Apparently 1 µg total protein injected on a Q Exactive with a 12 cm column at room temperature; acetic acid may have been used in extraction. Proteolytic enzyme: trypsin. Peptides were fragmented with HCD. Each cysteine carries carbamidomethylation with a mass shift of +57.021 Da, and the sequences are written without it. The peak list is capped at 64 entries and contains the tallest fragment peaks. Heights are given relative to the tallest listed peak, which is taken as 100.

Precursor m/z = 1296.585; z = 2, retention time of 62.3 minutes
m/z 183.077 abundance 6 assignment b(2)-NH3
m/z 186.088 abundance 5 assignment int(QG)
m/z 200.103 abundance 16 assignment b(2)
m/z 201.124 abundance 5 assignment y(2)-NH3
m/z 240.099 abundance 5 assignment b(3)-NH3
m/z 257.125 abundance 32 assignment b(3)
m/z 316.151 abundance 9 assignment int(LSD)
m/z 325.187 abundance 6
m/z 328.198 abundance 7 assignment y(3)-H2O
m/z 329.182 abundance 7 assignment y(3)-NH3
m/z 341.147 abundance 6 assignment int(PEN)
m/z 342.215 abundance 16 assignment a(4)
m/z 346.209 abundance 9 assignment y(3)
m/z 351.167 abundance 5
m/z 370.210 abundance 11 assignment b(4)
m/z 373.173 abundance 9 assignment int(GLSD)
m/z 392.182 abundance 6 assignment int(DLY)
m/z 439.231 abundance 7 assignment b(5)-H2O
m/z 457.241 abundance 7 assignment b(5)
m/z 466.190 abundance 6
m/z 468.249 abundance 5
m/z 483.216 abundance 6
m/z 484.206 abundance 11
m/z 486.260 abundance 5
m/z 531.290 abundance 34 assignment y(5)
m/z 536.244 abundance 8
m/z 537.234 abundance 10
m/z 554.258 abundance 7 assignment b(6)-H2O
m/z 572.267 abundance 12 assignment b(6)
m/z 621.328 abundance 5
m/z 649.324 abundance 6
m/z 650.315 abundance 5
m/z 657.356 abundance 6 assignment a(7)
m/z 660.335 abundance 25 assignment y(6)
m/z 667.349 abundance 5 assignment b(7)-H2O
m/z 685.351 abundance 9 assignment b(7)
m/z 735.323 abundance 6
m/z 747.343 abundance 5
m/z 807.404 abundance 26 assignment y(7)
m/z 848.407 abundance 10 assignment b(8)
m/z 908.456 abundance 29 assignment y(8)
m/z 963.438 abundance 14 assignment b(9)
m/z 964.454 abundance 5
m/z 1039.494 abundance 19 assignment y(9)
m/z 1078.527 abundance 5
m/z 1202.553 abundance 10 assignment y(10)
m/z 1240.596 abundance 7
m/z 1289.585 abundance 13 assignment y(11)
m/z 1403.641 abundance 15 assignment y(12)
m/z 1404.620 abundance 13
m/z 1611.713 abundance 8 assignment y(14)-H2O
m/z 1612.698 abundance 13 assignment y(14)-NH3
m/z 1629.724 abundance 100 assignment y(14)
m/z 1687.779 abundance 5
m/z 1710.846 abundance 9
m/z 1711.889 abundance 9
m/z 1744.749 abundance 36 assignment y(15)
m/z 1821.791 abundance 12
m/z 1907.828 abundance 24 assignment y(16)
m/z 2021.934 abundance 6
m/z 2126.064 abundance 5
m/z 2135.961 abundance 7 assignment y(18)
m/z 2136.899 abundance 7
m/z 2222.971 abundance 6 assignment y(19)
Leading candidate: AQGLSDLYDPENSYMTFEGQQAK (very strong)
Calculated monoisotopic mass: 2591.1486 Da | Bond coverage: 17 of 22 | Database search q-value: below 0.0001 | Precursor neutral mass: 2591.155 Da | Stretches of unproven order: A1-Q2, P10-E11, G19-Q20, Q21-K23